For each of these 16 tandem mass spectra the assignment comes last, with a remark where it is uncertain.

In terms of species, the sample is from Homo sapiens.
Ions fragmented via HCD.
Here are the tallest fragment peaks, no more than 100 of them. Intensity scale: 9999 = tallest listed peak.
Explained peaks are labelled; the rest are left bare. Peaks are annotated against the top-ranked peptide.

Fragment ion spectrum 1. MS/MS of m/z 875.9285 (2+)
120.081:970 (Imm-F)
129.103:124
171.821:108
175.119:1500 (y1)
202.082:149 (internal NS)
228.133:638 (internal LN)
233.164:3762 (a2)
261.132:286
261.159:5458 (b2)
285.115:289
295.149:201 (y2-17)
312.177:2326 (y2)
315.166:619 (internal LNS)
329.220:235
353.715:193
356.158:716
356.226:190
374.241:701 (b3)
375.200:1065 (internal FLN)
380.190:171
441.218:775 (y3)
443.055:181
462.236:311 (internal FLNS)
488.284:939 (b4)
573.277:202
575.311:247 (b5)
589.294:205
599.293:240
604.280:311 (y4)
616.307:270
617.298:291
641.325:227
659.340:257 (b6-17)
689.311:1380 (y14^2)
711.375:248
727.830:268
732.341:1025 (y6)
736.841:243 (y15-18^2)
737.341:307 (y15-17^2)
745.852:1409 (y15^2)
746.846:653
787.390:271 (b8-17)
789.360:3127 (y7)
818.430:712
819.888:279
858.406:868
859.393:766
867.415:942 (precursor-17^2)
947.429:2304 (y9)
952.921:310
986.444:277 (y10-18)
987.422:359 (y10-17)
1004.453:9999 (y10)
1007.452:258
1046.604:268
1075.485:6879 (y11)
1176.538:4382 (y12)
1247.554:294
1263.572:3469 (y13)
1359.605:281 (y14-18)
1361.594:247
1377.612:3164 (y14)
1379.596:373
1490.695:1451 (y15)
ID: LFLNSTAGASGGAYEHR, very strong
Intensity explained: 87%
Backbone bonds with an ion: 13 of 16
Residues the ladder does not order: L1-F2, A9-S10, G12-A13

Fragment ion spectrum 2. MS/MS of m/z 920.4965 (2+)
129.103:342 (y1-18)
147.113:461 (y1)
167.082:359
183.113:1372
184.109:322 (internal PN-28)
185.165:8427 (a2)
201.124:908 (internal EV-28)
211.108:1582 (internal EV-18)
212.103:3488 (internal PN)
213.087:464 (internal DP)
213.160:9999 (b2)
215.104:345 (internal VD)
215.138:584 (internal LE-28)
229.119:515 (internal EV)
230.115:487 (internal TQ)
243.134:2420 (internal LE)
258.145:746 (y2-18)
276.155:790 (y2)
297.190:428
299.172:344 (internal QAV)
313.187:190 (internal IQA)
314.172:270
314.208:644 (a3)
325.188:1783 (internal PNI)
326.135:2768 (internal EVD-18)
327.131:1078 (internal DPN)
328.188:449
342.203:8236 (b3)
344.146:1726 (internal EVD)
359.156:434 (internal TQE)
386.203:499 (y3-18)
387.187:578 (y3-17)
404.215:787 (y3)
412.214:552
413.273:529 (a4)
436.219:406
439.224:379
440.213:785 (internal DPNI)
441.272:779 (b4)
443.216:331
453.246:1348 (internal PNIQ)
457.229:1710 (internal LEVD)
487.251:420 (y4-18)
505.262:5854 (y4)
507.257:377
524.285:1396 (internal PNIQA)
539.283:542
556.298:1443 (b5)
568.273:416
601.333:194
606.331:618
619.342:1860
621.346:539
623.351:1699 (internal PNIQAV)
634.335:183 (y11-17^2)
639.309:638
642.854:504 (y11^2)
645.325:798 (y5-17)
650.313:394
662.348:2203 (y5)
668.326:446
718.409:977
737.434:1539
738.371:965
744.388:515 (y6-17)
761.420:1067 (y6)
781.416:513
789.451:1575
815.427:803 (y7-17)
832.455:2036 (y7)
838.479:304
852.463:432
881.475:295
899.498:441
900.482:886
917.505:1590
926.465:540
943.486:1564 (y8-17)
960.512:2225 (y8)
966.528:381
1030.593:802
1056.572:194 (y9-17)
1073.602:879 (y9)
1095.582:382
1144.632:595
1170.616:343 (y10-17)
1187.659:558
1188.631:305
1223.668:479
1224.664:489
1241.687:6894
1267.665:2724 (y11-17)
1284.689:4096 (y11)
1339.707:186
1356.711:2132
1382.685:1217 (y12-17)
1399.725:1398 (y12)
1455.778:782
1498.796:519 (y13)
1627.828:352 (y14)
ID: VLEVDPNIQAVR[Deamidated]TQEK, strong
Intensity explained: 72%
Backbone bonds with an ion: 13 of 15
Residues the ladder does not order: V1-L2, P6-N7

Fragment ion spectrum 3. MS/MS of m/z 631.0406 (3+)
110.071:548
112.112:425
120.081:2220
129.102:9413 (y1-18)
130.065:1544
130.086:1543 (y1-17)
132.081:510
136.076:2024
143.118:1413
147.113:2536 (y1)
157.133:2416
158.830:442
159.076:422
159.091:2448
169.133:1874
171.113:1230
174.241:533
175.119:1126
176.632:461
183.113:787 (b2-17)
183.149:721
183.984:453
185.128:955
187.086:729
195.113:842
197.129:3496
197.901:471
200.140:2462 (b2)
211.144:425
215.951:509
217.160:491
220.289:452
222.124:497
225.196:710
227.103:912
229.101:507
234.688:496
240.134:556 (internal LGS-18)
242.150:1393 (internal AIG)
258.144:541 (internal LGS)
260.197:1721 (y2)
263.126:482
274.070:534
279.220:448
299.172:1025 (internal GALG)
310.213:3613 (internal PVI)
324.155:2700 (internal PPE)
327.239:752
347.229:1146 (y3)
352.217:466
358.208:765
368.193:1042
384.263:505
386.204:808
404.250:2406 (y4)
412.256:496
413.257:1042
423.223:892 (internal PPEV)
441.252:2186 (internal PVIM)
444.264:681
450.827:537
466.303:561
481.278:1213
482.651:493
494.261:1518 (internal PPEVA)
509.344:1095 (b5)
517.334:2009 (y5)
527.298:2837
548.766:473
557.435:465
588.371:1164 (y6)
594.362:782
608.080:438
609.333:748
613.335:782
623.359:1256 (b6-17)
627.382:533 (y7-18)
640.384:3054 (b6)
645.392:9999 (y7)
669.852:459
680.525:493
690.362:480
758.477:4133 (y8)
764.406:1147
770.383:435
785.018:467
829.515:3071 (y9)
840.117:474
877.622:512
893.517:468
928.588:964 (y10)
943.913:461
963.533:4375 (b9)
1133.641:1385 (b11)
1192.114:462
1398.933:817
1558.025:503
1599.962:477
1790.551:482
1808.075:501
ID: AKPVIMPPEVAIGALGSIK, very strong
Intensity explained: 54%
Backbone bonds with an ion: 13 of 18
Residues the ladder does not order: A1-K2, P3-I5, P7-E9

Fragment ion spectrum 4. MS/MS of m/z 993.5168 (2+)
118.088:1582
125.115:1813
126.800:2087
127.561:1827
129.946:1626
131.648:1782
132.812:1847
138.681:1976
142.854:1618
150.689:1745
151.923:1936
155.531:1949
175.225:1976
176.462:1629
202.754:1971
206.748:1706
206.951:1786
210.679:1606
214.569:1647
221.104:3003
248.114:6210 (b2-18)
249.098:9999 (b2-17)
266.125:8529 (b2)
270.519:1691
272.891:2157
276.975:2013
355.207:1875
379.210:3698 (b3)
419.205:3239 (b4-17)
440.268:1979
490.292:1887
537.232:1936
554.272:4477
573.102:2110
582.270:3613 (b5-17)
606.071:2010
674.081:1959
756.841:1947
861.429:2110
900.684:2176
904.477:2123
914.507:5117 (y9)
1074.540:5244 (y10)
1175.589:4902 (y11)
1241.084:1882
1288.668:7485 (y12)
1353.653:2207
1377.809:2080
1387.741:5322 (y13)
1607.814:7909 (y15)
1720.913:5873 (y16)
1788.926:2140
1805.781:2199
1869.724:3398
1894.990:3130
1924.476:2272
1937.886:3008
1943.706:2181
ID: QHLGYVLTC[Carbamidomethyl]PSNLGTGLR, strong
Intensity explained: 45%
Backbone bonds with an ion: 7 of 17
Residues the ladder does not order: Q1-H2, G4-Y5, P10-R18

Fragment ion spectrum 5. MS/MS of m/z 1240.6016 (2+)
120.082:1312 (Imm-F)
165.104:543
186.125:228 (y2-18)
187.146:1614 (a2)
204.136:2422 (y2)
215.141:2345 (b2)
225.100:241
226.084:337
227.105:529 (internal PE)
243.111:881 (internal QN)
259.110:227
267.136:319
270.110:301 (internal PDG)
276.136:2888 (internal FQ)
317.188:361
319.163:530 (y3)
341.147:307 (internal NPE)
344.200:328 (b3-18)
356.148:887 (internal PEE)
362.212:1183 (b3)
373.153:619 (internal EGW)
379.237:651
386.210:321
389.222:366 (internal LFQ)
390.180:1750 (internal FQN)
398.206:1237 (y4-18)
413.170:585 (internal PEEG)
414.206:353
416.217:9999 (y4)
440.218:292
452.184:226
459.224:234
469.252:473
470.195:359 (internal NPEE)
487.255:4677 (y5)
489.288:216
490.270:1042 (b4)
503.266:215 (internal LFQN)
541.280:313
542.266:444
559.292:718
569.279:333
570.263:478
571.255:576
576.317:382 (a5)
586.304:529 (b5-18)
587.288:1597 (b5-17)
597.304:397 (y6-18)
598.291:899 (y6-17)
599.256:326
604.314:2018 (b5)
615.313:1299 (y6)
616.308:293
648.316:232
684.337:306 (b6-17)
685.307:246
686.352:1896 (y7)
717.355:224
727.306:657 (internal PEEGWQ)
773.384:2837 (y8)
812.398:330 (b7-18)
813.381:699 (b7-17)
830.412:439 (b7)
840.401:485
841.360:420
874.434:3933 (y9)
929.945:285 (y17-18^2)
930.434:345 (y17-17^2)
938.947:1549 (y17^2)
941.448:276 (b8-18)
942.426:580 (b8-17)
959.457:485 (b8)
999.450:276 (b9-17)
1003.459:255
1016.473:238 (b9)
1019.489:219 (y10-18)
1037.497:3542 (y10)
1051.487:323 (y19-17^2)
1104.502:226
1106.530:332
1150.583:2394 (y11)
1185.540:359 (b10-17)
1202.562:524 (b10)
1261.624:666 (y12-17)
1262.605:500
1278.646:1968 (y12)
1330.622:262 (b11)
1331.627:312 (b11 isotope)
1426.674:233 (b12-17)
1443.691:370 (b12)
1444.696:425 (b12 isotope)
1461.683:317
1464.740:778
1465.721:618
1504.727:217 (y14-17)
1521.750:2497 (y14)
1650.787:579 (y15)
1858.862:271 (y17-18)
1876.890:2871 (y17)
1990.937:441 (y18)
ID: TLFQNPEEGWQLYTSAQAPDGK, very strong
Intensity explained: 86%
Backbone bonds with an ion: 18 of 21
Residues the ladder does not order: T1-L2, P6-E7, G21-K22

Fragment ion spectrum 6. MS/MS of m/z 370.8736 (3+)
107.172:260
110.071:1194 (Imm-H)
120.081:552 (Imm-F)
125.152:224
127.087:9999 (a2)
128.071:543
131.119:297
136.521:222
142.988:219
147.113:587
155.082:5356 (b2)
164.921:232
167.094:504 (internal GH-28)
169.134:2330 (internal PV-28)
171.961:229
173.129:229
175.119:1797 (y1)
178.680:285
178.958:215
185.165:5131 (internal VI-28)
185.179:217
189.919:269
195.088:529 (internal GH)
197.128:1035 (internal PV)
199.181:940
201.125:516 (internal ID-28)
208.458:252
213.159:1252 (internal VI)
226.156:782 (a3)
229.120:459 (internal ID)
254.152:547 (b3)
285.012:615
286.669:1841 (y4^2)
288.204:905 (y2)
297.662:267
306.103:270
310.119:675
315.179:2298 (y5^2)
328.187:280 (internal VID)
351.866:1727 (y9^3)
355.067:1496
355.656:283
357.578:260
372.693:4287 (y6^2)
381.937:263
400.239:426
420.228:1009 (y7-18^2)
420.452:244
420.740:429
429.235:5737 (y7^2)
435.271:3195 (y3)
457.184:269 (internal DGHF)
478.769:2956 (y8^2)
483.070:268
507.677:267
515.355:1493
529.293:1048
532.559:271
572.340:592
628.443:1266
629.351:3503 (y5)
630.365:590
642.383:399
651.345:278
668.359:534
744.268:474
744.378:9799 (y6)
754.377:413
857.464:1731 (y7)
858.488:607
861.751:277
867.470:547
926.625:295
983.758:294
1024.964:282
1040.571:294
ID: GPVIDGHFLR, very strong
Intensity explained: 77%
Backbone bonds with an ion: 9 of 9
Residues the ladder does not order: none

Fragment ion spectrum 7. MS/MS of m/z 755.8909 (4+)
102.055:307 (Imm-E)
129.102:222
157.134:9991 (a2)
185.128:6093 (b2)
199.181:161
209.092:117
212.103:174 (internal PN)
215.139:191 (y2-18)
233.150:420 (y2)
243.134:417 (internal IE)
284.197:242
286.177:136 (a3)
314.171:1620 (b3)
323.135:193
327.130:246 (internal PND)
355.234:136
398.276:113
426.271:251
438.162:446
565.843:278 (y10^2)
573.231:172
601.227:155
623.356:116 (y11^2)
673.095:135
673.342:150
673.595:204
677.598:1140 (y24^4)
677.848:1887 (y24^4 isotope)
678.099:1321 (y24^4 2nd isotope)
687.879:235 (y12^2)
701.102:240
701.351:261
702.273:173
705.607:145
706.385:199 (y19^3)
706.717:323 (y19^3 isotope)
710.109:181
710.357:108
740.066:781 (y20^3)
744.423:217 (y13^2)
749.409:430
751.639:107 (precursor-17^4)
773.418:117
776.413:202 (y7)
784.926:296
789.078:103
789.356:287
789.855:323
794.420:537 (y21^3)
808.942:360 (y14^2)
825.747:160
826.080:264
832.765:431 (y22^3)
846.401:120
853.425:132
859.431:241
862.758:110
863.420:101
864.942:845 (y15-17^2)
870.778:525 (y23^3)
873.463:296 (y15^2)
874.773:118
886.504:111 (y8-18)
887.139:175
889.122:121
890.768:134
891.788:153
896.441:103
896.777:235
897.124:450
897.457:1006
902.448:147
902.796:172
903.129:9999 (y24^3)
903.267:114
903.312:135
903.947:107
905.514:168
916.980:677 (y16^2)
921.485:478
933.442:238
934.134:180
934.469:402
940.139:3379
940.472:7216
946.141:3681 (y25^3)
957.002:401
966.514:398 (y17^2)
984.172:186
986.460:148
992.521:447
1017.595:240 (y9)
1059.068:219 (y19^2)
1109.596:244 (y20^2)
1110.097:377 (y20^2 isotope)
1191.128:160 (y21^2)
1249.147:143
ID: AIEPNDYTGKVSEEIEDIIKKGETQTL, very strong
Intensity explained: 66%
Backbone bonds with an ion: 18 of 26
Residues the ladder does not order: A1-I2, G9-K10, I19-K20, K21-Q25, T26-L27

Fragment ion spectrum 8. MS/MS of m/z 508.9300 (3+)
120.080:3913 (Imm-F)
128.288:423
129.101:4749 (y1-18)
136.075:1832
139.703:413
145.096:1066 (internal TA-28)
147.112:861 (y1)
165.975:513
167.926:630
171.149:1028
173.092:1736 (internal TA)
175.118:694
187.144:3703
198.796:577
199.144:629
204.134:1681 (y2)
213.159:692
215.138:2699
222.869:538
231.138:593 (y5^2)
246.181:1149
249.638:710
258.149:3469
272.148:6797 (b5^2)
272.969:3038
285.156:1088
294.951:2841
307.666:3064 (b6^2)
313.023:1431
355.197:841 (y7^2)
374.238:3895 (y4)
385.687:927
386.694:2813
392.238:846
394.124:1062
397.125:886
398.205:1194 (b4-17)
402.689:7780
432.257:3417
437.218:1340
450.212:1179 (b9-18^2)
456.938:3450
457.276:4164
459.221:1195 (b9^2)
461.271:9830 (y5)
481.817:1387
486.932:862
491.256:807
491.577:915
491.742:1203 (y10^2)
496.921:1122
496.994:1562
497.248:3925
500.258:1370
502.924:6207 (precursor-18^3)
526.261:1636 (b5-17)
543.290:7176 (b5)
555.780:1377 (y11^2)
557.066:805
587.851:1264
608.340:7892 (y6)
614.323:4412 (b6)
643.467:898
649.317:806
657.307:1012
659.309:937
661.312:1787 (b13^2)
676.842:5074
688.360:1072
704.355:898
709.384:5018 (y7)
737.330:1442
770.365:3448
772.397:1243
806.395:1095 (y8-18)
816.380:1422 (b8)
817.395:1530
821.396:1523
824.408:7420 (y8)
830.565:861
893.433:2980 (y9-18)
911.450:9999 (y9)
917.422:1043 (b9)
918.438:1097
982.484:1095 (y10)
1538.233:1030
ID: KTANQASDTFSGIGK, strong
Intensity explained: 53%
Backbone bonds with an ion: 10 of 14
Residues the ladder does not order: K1-N4, G12-I13

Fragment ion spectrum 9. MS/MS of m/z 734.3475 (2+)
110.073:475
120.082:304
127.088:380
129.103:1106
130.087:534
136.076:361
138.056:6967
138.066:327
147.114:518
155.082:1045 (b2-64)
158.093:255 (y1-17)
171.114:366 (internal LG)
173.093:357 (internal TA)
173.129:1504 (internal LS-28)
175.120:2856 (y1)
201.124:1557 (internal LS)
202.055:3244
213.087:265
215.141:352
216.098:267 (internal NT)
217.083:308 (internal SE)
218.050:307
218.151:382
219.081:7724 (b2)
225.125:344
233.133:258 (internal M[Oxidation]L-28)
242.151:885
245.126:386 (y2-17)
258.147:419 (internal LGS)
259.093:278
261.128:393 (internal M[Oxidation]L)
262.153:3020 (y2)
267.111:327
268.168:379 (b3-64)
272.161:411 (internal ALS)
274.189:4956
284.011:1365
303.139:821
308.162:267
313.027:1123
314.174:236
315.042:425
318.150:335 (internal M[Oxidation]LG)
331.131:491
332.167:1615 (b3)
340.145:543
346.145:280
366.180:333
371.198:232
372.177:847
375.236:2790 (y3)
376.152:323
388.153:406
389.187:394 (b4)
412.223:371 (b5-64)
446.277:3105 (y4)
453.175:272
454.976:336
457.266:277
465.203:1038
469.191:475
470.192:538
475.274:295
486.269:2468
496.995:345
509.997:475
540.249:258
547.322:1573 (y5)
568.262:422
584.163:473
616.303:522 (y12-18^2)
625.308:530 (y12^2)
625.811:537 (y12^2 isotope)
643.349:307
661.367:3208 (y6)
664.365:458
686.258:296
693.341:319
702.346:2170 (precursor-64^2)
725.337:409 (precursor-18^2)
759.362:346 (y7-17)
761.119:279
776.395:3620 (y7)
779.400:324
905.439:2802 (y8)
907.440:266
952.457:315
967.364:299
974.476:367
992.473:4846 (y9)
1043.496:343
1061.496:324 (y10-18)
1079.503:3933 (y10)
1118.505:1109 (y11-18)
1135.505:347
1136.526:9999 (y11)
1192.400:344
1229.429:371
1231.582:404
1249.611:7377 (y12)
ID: AM[Oxidation]LGSSEDNTALSR, very strong
Intensity explained: 63%
Backbone bonds with an ion: 12 of 13
Residues the ladder does not order: A1-M2

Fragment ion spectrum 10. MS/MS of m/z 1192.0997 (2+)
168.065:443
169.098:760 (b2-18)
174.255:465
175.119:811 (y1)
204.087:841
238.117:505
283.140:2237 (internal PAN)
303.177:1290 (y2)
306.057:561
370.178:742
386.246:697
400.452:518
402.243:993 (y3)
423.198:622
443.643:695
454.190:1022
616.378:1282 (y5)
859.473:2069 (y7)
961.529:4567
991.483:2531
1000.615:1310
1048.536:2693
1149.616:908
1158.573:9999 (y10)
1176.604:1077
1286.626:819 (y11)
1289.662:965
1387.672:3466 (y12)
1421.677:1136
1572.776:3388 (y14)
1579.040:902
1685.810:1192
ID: SVAPANSALGQTQPSDQDTLVQR, strong
Intensity explained: 53%
Backbone bonds with an ion: 9 of 22
Residues the ladder does not order: S1-L9, G10-Q11, P14-D16, Q17-D18, T19-L20

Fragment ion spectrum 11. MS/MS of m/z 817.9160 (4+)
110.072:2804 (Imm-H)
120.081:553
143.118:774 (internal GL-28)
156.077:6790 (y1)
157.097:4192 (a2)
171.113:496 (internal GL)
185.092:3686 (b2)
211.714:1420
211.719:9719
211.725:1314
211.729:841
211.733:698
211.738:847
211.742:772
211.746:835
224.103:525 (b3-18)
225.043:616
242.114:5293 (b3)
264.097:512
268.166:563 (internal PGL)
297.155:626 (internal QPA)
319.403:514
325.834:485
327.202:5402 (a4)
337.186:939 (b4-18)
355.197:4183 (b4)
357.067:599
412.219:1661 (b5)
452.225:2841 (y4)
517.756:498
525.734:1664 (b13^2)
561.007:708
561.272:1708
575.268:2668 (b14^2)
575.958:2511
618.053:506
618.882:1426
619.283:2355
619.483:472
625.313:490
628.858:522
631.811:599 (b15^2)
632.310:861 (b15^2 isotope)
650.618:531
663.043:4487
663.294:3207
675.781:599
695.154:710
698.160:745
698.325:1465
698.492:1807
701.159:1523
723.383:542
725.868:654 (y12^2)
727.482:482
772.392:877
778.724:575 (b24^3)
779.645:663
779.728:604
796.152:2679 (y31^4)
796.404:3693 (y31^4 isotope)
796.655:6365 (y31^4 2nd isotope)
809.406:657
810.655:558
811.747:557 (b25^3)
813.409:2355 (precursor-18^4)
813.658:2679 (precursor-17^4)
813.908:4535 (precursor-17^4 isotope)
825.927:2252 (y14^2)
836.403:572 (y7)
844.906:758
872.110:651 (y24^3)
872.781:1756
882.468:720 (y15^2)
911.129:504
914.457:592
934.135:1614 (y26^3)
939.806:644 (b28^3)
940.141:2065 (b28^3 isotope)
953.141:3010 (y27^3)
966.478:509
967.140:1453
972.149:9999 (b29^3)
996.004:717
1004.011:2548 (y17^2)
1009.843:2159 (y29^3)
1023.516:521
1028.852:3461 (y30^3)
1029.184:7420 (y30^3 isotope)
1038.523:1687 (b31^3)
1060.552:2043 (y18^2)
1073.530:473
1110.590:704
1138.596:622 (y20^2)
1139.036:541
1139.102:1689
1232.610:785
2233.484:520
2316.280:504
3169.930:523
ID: SPGLGGGEGGSHGVIQDLSILHQHVQQQPAQH, very strong
Intensity explained: 64%
Backbone bonds with an ion: 19 of 31
Residues the ladder does not order: G7-E8, G9-H12, Q16-D17, S19-I20, L21-H24, A30-Q31

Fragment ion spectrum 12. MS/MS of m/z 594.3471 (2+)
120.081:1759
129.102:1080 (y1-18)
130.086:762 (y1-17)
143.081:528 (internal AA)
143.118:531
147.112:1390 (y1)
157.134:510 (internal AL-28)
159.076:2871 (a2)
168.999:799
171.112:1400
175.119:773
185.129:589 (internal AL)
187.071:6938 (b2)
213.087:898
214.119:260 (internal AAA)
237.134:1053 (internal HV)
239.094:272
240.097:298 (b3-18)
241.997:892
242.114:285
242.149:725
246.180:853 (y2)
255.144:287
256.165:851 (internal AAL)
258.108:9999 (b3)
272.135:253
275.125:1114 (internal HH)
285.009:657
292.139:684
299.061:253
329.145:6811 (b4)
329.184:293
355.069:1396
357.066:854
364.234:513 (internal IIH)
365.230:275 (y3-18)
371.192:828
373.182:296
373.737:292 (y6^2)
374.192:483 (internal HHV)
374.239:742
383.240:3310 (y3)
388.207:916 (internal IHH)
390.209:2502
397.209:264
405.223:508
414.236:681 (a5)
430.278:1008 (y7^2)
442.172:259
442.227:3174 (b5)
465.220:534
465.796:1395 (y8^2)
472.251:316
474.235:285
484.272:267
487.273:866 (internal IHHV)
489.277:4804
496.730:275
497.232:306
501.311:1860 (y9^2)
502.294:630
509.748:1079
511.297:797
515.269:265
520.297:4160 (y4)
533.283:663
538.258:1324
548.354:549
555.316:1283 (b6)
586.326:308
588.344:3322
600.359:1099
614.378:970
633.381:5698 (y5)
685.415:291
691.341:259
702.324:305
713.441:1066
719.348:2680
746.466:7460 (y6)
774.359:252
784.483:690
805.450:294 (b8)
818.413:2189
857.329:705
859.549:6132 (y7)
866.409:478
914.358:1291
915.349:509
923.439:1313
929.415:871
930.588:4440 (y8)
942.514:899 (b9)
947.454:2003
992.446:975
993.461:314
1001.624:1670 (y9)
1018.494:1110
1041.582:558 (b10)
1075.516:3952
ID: DAAALIIHHVK, very strong
Intensity explained: 59%
Backbone bonds with an ion: 9 of 10
Residues the ladder does not order: D1-A2

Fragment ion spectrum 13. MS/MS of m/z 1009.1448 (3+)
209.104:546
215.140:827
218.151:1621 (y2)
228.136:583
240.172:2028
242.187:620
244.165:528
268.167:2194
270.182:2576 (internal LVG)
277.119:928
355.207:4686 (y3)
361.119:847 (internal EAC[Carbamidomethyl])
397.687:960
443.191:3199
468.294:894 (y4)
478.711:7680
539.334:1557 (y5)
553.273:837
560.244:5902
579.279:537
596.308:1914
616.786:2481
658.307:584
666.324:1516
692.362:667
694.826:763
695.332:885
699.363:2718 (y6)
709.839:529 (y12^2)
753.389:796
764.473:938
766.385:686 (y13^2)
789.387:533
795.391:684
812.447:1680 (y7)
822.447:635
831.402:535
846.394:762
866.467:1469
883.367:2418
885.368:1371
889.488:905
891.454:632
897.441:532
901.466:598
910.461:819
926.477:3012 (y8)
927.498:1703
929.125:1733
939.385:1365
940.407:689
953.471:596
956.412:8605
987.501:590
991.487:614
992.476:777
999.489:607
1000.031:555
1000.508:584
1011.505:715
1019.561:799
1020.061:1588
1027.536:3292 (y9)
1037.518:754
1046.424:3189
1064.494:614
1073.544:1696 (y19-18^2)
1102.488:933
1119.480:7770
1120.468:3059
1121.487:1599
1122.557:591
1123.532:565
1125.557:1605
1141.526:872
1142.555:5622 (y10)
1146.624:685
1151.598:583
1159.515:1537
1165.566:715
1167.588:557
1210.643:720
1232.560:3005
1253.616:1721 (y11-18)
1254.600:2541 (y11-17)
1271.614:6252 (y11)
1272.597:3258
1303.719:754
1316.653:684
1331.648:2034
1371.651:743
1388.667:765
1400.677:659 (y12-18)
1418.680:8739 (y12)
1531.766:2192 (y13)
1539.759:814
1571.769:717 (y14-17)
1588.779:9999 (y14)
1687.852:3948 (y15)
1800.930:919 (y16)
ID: [Acetyl]-M[Oxidation]ALQEAC[Carbamidomethyl]EAYLVGLFEDTNLC[Carbamidomethyl]AIHAK, very strong
Intensity explained: 39%
Backbone bonds with an ion: 15 of 25
Residues the ladder does not order: M1-Y10, A25-K26

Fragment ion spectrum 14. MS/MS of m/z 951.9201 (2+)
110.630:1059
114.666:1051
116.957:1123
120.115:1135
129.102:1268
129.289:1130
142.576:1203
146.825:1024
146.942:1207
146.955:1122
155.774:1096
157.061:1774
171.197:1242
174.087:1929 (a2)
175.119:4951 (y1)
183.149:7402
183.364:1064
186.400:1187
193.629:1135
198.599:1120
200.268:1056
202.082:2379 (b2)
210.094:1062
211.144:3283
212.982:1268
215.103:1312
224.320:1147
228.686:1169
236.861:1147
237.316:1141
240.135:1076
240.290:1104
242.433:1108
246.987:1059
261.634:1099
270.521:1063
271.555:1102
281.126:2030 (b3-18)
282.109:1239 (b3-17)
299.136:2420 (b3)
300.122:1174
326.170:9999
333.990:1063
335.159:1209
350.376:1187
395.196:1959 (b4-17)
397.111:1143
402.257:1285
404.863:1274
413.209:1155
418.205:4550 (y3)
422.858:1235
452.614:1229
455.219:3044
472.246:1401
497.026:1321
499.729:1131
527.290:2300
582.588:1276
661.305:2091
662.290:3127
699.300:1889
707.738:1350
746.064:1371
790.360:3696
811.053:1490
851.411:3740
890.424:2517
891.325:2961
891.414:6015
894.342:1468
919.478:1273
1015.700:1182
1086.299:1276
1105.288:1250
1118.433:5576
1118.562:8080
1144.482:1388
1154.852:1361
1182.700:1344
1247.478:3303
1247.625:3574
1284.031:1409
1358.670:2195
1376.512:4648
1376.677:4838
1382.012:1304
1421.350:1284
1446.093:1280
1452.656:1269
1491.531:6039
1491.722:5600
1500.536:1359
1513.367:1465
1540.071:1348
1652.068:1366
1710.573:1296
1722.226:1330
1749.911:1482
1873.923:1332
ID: NSPLDEENLTQEN[Deamidated]QDR, moderate; or NSPLDEENLTQ[Deamidated]ENQDR, very weak; or NSPLDEEN[Deamidated]LTQENQDR, very weak
Localization is not certain.

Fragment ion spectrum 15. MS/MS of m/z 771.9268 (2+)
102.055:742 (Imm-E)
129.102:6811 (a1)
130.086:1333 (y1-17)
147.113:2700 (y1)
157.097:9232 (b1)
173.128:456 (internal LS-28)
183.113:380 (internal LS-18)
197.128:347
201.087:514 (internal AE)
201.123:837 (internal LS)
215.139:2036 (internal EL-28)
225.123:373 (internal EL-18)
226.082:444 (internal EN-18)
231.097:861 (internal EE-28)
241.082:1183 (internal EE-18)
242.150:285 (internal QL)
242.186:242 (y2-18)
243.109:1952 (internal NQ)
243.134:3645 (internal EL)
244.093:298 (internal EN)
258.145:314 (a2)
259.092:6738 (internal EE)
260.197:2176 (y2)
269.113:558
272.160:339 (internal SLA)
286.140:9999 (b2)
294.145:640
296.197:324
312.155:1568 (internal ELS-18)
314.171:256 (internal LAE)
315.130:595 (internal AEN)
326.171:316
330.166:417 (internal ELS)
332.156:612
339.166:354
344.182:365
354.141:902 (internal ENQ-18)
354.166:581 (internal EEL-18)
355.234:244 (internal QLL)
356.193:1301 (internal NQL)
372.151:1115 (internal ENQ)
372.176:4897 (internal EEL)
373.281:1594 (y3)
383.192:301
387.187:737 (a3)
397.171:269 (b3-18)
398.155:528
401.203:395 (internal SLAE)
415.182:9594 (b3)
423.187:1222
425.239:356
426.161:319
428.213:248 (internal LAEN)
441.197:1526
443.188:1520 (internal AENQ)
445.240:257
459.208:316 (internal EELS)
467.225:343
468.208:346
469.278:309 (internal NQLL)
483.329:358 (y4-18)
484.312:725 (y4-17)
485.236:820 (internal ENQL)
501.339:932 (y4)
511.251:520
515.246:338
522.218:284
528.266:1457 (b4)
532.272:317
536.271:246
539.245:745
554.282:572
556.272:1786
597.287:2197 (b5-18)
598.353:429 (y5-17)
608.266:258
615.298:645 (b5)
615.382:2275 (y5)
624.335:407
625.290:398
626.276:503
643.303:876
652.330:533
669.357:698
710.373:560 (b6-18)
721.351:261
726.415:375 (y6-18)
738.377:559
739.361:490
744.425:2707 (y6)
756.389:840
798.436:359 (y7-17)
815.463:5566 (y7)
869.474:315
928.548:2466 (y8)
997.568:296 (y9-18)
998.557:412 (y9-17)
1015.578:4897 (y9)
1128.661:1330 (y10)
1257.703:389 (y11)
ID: [Carbamyl]-LEELSLAENQLLK, very strong
Intensity explained: 85%
Backbone bonds with an ion: 12 of 12
Residues the ladder does not order: none

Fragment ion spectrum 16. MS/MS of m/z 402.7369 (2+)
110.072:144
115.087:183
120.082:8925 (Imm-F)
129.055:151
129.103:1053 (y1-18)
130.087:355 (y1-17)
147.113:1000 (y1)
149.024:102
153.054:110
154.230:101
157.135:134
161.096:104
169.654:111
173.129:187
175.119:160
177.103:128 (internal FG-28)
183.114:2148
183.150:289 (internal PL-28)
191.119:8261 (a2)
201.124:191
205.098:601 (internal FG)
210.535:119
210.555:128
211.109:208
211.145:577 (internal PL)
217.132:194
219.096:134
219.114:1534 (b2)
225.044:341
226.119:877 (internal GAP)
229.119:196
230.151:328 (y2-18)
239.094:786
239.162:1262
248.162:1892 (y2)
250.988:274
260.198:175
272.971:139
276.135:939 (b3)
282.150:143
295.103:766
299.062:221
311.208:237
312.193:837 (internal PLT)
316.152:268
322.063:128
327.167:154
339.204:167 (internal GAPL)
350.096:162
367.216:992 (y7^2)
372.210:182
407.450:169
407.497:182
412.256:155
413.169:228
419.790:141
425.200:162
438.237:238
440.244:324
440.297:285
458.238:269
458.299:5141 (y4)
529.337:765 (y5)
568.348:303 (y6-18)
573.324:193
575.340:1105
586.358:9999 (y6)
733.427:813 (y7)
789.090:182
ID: AFGAPLTK, very strong
Intensity explained: 77%
Backbone bonds with an ion: 6 of 7
Residues the ladder does not order: P5-L6